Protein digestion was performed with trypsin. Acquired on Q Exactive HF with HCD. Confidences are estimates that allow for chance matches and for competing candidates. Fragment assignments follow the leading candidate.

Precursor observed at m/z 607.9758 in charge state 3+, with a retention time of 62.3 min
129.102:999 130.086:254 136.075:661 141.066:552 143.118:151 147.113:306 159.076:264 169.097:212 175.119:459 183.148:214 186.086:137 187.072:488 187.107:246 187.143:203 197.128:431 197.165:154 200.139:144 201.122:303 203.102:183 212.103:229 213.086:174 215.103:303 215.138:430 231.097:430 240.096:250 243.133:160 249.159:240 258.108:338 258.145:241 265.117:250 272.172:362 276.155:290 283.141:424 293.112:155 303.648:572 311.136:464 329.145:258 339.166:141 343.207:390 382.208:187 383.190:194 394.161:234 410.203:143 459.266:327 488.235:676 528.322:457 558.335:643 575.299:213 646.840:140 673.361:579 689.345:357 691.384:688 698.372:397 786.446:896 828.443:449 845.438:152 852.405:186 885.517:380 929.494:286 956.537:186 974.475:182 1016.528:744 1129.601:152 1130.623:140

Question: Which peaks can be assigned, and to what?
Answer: 175.119 = y1 | 272.172 = y2 | 343.207 = y3 | 528.322 = y4 | 691.384 = y5 | 828.443 = y6 | 929.494 = y7 | 1016.528 = y8 | 1129.601 = y9 | 646.840 = y10++ | 187.072 = b2 | 383.190 = b4-H2O | 159.076 = a2 | 394.161 = internal TEY | 136.075 = immonium Y

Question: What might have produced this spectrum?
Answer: ADLTEYLSTHYK[+57.0215]APR
P(correct): 90%